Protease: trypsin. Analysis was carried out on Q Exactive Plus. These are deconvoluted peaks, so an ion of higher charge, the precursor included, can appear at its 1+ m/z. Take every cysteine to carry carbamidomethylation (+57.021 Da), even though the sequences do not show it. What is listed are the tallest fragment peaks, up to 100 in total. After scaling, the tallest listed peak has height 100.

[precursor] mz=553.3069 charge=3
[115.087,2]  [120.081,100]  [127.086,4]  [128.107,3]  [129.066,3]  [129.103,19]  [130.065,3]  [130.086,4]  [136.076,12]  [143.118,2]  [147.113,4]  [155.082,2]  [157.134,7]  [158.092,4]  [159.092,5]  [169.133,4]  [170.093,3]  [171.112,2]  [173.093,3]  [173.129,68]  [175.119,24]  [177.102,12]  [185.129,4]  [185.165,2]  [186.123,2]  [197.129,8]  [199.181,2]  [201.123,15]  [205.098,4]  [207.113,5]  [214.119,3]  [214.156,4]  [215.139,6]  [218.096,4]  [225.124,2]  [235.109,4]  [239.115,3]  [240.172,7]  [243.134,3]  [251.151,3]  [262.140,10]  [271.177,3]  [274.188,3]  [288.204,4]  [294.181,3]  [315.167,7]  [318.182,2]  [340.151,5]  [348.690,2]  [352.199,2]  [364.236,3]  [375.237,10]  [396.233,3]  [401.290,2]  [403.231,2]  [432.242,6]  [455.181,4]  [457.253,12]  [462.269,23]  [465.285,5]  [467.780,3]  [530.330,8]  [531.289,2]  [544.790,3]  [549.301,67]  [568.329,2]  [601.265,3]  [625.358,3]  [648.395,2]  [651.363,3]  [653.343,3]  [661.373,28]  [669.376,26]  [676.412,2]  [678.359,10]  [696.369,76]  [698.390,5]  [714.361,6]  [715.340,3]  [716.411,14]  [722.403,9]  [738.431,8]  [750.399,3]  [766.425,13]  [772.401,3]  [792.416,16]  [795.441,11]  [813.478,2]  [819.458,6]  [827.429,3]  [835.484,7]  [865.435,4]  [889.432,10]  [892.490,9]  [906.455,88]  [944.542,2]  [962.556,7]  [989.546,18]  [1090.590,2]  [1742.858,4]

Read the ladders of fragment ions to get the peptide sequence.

Precursor: m/z 553.3069; charge: 3+; neutral mass: 1656.899 Da.

y-ion ladder, read starting at the C-terminus, from H2O plus a proton (19.018):
y1 175.119: +156.101 = R
y2 288.204: +113.085 = L/I
y3 375.237: +87.033 = S
y4 462.269: +87.032 = S
y5 549.301: +87.032 = S
y6 696.369: +147.068 = F
y7 795.441: +99.072 = V
y8 892.490: +97.049 = P
y9 989.546: +97.056 = P
y10 1090.590: +101.044 = T
Spacing between the final y ion and MH+: 567.32 = an unread stretch

Reading the b ions from the N-terminus, with a proton (1.007) as the start:
b2 205.098: +204.091 = a gap (could be F + G, in either order)
b3 318.182: +113.084 = L/I
b5 568.329: +250.147 = a gap (could be H + L/I, in either order)
b6 669.376: +101.047 = T
b7 766.425: +97.049 = P
b9 962.556: +196.131 = a gap (could be P + V, in either order)

These singly charged ions give only part of the sequence: [gap 204.091]L[gap 250.147]TPPVFSSSLR. Leu and Ile weigh the same, so both are written L.

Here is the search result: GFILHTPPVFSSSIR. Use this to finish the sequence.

GF accounts for the 204.091 gap (calc. 204.090).
LH accounts for the 250.147 gap (calc. 250.143).
The peptide's calculated mass is 1656.899 Da.

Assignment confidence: 99%
Ion assignments:
120.08,immonium F
158.09,y1-NH3
169.13,PV-CO internal
173.13,SI-CO internal
175.12,y1
177.10,a2
197.13,PV internal
201.12,SI internal
205.10,b2
207.11,FS-CO internal
235.11,FS internal
239.12,HT internal
251.15,LH internal
271.18,y2-NH3
288.20,y2
294.18,PPV internal
318.18,b3
348.69,y6(2+)
352.20,LHT internal
364.24,ILH internal
375.24,y3
432.24,b8(2+)
462.27,y4
465.29,ILHT internal
531.29,y5-H2O
549.30,y5
568.33,b5
651.36,b6-H2O
669.38,b6
678.36,y6-H2O
696.37,y6
738.43,a7
766.43,b7
795.44,y7
892.49,y8
944.54,b9-H2O
962.56,b9
989.55,y9
1090.59,y10